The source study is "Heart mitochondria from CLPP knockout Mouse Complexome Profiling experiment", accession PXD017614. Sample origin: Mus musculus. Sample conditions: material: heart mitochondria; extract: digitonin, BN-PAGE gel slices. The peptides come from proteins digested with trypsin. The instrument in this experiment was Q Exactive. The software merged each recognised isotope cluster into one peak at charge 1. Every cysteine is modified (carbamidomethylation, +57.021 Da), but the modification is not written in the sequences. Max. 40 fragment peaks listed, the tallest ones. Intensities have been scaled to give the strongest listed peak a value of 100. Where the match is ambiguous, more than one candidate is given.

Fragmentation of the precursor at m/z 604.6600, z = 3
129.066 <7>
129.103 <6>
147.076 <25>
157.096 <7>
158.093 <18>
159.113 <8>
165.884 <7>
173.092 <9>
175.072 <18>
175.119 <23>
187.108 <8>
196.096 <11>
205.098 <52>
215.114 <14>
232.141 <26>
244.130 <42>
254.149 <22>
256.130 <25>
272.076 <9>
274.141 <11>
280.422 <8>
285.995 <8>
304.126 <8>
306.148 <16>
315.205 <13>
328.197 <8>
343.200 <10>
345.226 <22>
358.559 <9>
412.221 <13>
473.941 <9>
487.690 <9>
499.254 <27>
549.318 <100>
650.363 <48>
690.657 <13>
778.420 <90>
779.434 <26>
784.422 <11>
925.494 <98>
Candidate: SSVSGVVATVFGATGFLGR (99%)
PTMs: none
Calculated mass: 1810.9577 Da
Share of listed intensity explained: 80%
Bonds covered: 9 of 18
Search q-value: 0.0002
Taxon: Mus musculus
Marked peaks:
y1	175.119
y2	232.141
y3	345.226
y5	549.318
y6	650.363
y8	778.420
y9	925.494
b2	175.072
b3	274.141
y1-17	158.093
y2-17	215.114
y3-17	328.197
b3-18	256.130
b6-18	499.254
a2	147.076
int(GA)	129.066
int(GV-28)	129.103
int(GV)	157.096
int(SV-28)	159.113
int(AT)	173.092
int(SV)	187.108
int(FG)	205.098
int(VSG)	244.130
int(TGF)	306.148
int(VSGV)	343.200